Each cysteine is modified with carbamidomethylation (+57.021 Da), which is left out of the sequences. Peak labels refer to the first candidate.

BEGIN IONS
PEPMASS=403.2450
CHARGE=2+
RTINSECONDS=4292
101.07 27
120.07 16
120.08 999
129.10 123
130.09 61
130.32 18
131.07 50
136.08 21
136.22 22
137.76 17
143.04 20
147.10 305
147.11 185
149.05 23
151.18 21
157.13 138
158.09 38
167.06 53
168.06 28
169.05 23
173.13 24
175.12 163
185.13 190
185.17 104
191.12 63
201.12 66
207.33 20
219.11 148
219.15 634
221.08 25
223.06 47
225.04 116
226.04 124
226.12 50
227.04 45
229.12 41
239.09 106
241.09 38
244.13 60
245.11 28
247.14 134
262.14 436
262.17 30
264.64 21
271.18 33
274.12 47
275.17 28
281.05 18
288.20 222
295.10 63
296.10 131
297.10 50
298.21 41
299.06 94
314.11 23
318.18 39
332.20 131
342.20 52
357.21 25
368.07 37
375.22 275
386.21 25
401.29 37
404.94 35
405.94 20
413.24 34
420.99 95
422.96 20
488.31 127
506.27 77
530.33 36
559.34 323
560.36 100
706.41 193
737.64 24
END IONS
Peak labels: imm(F) = 120.08; y1-H2O = 129.10; y1-NH3 = 130.09; y1 = 147.11; AL-CO internal = 157.13; AL internal = 185.13; FA-CO internal = 191.12; LD-CO internal = 201.12; FA internal = 219.11; a2 = 219.15; LD internal = 229.12; y2-H2O = 244.13; y2-NH3 = 245.11; b2 = 247.14; y2 = 262.14; ALL internal = 298.21; b3 = 318.18; FAL internal = 332.20; LLD internal = 342.20; y3-H2O = 357.21; y3 = 375.22; y4 = 488.31; y5 = 559.34; y6 = 706.41
Top candidate: VFALLDK (prob. 0.99)
PTMs: none
Calculated monoisotopic mass: 804.4745 Da
Share of listed intensity explained: 61%
Bonds covered: 6 of 6
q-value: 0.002
Taxon: Chlamydomonas reinhardtii
Observed mass: 804.475 Da

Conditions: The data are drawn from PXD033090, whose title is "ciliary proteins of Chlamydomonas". Material from Chlamydomonas reinhardtii was analysed. Cilia isolated by pH shock deciliation and sucrose gradient; RIPA lysis, acetone precipitation, reduction/alkylation, trypsin digestion in SDC; nano-LC C18 (EASY-nLC1200) on Q Exactive HF-X, DDA top 20 HCD; label-free quantification. Conditions of this sample: strain: 21gr (CC-1690, mt+); genotype: wild type; material: cilia. The proteins underwent trypsin digestion. Fragmentation used: HCD.